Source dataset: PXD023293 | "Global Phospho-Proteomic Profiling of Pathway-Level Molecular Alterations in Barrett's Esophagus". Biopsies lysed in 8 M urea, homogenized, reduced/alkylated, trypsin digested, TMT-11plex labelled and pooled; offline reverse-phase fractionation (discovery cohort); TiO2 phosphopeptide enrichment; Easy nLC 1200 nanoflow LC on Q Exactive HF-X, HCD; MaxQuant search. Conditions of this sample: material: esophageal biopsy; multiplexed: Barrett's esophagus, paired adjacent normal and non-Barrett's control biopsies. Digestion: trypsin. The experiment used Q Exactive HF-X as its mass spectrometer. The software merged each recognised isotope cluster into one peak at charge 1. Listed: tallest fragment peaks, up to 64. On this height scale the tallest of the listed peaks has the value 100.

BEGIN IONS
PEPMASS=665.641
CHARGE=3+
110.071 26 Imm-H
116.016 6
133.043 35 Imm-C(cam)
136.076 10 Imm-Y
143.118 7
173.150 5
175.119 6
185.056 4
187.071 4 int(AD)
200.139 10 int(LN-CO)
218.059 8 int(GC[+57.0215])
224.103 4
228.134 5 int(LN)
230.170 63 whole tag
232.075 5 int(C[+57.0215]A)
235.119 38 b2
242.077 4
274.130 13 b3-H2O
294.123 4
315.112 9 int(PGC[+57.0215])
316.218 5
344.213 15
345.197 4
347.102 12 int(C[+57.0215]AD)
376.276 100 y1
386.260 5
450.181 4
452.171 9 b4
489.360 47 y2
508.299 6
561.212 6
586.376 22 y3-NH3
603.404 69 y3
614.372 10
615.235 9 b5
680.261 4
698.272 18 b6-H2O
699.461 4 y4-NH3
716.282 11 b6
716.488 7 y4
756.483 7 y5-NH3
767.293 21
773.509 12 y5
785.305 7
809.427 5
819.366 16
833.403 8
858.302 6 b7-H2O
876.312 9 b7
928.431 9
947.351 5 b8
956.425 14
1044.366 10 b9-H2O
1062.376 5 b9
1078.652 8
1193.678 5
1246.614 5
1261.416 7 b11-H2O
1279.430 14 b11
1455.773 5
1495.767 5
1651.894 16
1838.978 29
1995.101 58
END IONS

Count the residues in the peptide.
It contains 15 residues.

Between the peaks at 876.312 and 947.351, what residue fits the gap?
The observed gap, 71.039, agrees with the residue mass of alanine (A), 71.037.

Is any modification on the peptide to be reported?
Yes. Mods: carbamidomethylation on C4, carbamidomethylation on C7, carbamidomethylation on C10 and a TMT 6/10/11-plex tag on K15.

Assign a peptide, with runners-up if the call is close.
  HPGC[+57.0215]YTC[+57.0215]ADC[+57.0215]GLNLK[+229.1629] - 99%